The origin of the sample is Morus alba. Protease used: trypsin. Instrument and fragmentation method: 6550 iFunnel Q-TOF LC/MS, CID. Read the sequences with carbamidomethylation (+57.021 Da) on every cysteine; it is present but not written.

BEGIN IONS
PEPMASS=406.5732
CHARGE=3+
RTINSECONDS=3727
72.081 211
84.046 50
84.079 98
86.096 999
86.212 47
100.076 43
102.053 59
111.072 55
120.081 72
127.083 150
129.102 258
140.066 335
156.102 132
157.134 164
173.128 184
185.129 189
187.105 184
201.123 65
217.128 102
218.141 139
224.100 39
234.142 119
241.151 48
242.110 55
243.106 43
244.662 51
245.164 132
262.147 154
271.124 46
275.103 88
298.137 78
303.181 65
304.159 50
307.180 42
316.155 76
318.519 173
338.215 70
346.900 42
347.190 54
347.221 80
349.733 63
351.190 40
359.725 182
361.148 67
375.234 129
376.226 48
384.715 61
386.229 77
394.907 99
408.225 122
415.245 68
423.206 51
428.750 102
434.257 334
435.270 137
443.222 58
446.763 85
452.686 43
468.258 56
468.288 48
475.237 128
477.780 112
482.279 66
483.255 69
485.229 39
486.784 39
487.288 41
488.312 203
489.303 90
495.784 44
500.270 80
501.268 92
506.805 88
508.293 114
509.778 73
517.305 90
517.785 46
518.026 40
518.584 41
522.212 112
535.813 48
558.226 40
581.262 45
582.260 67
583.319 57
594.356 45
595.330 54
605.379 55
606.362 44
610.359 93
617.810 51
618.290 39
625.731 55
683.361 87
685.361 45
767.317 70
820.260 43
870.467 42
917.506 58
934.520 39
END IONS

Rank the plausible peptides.
ALVSELK[Carbamyl]SISK
Confidence: fairly high, 90%

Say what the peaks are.
234.142 = y2, 434.257 = y4, 303.181 = y5^2, 359.725 = y6^2, 934.520 = y8, 517.305 = y9^2, 185.129 = b2, 500.270 = b5, 129.102 = y1-H2O, 415.245 = y7-H2O^2, 917.506 = y8-NH3, 508.293 = y9-H2O^2, 157.134 = a2, 501.268 = int SELK[Carbamyl], 72.081 = Imm-V, 86.096 = Imm-L/I

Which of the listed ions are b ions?
b2 and b5.